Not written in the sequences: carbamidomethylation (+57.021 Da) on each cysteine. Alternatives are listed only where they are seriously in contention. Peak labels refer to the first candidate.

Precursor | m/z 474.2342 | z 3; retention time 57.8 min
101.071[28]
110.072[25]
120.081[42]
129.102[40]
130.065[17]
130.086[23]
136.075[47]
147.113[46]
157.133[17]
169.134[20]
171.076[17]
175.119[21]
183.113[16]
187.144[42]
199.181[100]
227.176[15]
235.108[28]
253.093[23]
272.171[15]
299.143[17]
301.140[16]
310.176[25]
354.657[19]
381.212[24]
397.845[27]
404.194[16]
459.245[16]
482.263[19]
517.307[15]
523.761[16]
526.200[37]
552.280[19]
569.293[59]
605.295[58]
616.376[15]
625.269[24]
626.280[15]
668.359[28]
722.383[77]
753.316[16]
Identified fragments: 101.071 (Imm-Q), 110.072 (Imm-H), 129.102 (y1-H2O), 130.086 (y1-NH3), 136.075 (Imm-Y), 147.113 (y1), 310.176 (y2), 381.212 (y3), 482.263 (y4), 526.200 (b4), 569.293 (y5), 625.269 (b5), 668.359 (y6), 753.316 (b6)
Peptide call: SWHDVQVSTAYK
Certainty: 0.99
Runners-up: none in contention
PTMs: none | Chemical formula: C64H93N17O20 | Intensity explained: 39% | Bond coverage: 8 of 11 | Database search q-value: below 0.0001 | From protein: Tumor protein D52-like 2 (Tpd52l2, Q8BKP1) | Residues the ladder does not order: S1-D4

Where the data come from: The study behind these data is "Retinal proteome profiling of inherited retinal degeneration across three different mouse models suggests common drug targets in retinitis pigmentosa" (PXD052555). The sample originates from Mus musculus. Sample conditions: material: retina; genotype: Pde6b rd10 homozygous; health: retinitis pigmentosa model; time: postnatal day 38; setting: dark rearing to postnatal day 28, then cyclic light rearing for 9 days; sex: male. The protein sample was treated with trypsin for digestion. The measurements used Q Exactive as the mass spectrometer and HCD for fragmentation.